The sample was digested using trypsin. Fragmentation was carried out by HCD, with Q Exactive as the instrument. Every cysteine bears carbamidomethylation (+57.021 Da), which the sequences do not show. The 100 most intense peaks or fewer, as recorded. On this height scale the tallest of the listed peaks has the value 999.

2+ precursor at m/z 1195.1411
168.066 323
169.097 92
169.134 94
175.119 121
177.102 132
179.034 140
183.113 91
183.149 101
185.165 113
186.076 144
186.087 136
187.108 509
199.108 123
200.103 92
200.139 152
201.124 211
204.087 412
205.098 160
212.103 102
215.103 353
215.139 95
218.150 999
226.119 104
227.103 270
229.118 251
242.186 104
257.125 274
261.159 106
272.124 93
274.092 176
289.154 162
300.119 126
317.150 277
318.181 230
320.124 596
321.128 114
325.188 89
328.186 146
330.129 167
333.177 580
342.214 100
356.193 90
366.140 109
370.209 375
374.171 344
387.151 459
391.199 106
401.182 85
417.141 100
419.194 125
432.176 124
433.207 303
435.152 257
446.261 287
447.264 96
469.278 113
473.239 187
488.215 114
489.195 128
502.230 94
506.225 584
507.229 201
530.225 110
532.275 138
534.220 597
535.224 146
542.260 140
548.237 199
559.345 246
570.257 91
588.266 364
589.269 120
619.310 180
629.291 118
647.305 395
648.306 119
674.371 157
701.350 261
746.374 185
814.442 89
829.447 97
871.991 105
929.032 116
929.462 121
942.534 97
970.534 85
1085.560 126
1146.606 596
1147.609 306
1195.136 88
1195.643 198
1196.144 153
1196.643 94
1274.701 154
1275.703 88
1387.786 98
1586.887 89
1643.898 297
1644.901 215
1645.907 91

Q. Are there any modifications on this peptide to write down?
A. Yep: deamidation on N21.

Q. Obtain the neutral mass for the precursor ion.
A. Result 2388.268 Da; calc: (m/z − 1.00728) × 2.

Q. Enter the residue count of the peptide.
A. Residues: 23.

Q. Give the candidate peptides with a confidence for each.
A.
* DVDGFLVGGAALKPEFVDIIN[Deamidated]AK | 98%

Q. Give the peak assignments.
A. [(186.087, "int. GGA"), (187.108, "a2"), (200.103, "int. GAA"), (200.139, "y2-H2O"), (201.124, "y2-NH3"), (215.103, "b2"), (218.150, "y2"), (257.125, "int. GGAA"), (272.124, "int. VDG"), (318.181, "int. GFL"), (320.124, "int. DGF"), (321.128, "int. DGF+i"), (328.186, "int. VDI"), (330.129, "b3"), (333.177, "y3"), (374.171, "int. PEF"), (387.151, "b4"), (419.194, "int. VDGF"), (433.207, "int. DGFL"), (446.261, "y4"), (447.264, "y4+i"), (473.239, "int. PEFV"), (506.225, "a5"), (507.229, "a5+i"), (534.220, "b5"), (535.224, "b5+i"), (559.345, "y5"), (588.266, "int. PEFVD"), (589.269, "int. PEFVD+i"), (619.310, "a6"), (629.291, "b6-H2O"), (647.305, "b6"), (648.306, "b6+i"), (674.371, "y6"), (701.350, "int. PEFVDI"), (746.374, "b7"), (871.991, "y17^2"), (1146.606, "y10"), (1147.609, "y10+i"), (1195.136, "p^2"), (1195.643, "p^2+i"), (1196.144, "p^2+2i"), (1196.643, "p^2+3i"), (1274.701, "y11"), (1275.703, "y11+i"), (1387.786, "y12"), (1586.887, "y15"), (1643.898, "y16"), (1644.901, "y16+i"), (1645.907, "y16+2i")]

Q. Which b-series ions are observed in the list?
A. b2, b3, b4, b5, b6 and b7.

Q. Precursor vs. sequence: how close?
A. Referenced to the computed m/z of 1195.1361, the error is +4.2 ppm.

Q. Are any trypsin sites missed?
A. No site was missed.